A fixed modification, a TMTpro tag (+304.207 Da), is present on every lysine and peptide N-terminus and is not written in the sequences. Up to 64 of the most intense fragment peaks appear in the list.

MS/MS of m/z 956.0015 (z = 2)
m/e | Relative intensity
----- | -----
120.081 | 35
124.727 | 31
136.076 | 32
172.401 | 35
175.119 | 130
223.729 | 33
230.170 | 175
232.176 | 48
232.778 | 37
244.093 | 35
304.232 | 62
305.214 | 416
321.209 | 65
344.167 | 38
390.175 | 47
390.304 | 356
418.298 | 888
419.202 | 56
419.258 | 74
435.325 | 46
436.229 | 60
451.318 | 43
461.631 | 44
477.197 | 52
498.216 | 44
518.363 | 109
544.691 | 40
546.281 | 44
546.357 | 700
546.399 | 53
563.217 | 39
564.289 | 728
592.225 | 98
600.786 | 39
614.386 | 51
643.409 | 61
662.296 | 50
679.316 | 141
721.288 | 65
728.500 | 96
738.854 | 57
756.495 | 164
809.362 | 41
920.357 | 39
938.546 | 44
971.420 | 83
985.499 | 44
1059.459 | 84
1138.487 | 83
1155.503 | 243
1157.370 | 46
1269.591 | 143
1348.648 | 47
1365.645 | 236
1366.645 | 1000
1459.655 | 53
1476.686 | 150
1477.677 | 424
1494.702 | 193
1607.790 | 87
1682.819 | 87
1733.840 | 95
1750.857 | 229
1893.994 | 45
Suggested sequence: IQPLPSYEDQNFR, 99%
PTMs: only the fixed ones; Monoisotopic mass: 1909.9859 Da; Bond coverage: 9 of 12; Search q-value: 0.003; Residues the ladder does not order: P5-S6, Y7-E8, N11-F12
Matched peaks: 120.081 [imm F] | 136.076 [imm Y] | 175.119 [y1] | 244.093 [DQ internal] | 305.214 [whole tag] | 390.175 [QNF internal] | 390.304 [a1] | 418.298 [b1] | 419.202 [y3-NH3] | 436.229 [y3] | 477.197 [PSYE internal] | 518.363 [a2] | 546.281 [y4-H2O] | 546.357 [b2] | 564.289 [y4] | 592.225 [PSYED internal] | 643.409 [b3] | 662.296 [y5-NH3] | 679.316 [y5] | 728.500 [a4] | 756.495 [b4] | 971.420 [y7] | 1138.487 [y9-NH3] | 1155.503 [y9] | 1365.645 [y11] | 1476.686 [y12-NH3]

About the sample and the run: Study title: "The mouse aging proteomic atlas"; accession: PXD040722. Sample organism: Mus musculus. Sample conditions: strain: C57BL/6J; genotype: wild type; mixed in run: ages 6, 15, 24 and 30 months. Proteolytic enzyme: trypsin. What were the spectra measured on? Orbitrap Fusion Lumos.